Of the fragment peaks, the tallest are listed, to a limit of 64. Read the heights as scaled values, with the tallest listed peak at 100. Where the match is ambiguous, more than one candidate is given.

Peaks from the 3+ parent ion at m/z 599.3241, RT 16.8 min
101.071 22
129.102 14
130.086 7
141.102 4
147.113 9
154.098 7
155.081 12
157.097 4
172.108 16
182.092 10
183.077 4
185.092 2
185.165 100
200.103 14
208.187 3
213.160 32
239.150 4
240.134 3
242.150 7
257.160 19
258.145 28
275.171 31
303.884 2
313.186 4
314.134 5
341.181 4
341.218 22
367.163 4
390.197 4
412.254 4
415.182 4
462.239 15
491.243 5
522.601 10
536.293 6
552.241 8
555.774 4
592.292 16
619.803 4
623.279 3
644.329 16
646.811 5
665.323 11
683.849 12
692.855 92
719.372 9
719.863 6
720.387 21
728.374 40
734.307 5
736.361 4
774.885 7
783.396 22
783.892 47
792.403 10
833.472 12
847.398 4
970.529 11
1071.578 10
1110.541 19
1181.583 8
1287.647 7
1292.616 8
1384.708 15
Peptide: VIQAPSETHIKTTDQK
Reliability: 0.99
Modified residues: none; Elemental formula: C77H130N22O27; Theoretical neutral mass: 1794.9476 Da; Explained intensity: 82%; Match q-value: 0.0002; Measured neutral mass: 1794.950 Da
Fragment annotation:
101.071  Imm-Q
129.102  y1-H2O
130.086  y1-NH3
147.113  y1
157.097  internal PS-CO
172.108  internal QA-CO
185.092  internal PS
185.165  a2
200.103  internal QA
213.160  b2
242.150  internal IQ
257.160  y2-H2O
258.145  y2-NH3
275.171  y2
313.186  internal IQA
314.134  internal PSE
341.218  b3
390.197  y3
412.254  b4
415.182  internal PSET
491.243  y4
536.293  y9++
552.241  internal PSETH
592.292  y5
644.329  y11++
665.323  internal PSETHI
683.849  y12-H2O++
692.855  y12++
719.372  y13-H2O++
719.863  y13-NH3++
720.387  y6
728.374  y13++
783.396  y14-H2O++
783.892  y14-NH3++
792.403  y14++
833.472  y7
970.529  y8
1071.578  y9
1287.647  y11
1384.708  y12

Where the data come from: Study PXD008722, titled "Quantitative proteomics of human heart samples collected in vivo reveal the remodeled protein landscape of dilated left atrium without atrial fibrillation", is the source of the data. The sample material stems from Homo sapiens. Conditions of this sample: material: right atrium biopsy; clinical group: mitral valve regurgitation; fraction: 7. Protease for the digest: trypsin. Instrument: Q Exactive; fragmentation: HCD.